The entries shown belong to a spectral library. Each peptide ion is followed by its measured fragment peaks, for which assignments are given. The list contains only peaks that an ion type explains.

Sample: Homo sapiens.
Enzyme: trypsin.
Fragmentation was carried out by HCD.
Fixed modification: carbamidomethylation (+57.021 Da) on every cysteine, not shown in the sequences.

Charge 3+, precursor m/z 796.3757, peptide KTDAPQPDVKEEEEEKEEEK
129.1024 999 y1-H2O
130.0865 80 y1-NH3
147.1131 151 y1
198.1241 60 internal-PQ-CO
213.0874 118 internal-PD
226.1190 370 internal-PQ
230.1505 54 b2
258.1453 115 y2-H2O
276.1557 136 y2
288.1197 46 internal-TDA
312.1565 58 internal-PDV
328.1511 59 b3-NH3
345.1768 110 b3
387.1885 121 y3-H2O
388.2206 53 a4
405.1968 69 y3
416.2140 195 b4
438.1996 95 internal-PQPD
516.2313 87 y4-H2O
534.2418 75 y4
641.3260 167 b6
645.2736 53 y10-H2O++
662.3378 80 y5
718.3296 47 y11++
767.8596 95 y12++
773.3743 47 y6-H2O
791.3792 122 y6
853.4041 177 b8
873.9014 130 y14++
920.4191 95 y7
952.4748 116 b9
986.4551 103 y16++
1021.9804 50 y17++
1031.4624 55 y8-H2O
1049.4600 65 y8
1130.0168 54 y19++
1178.5114 126 y9
1289.5317 80 y10-H2O
1307.5482 220 y10
1435.6490 98 y11
1746.7910 75 y14
1747.7849 94 y14 iso1
Estimated confidence: confident, 99%

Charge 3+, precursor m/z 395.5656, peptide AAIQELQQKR
101.0718 228 imm. Q
102.0558 143 imm. E
112.0876 87 imm. R-NH3
115.0873 575 a2
143.0820 290 b2
175.1196 428 y1
336.7124 103 y5++
371.1926 130 internal-IQE
392.2280 129 y6-H2O++
401.2348 135 y6++
431.2735 180 y3
456.2583 654 y7-H2O++
456.7513 999 y7-NH3++
465.2639 345 y7++
521.8060 468 y8++
557.3262 95 y9++
559.3373 228 y4
672.4185 290 y5
801.4608 475 y6
929.5217 122 y7
Estimated confidence: confident, 99%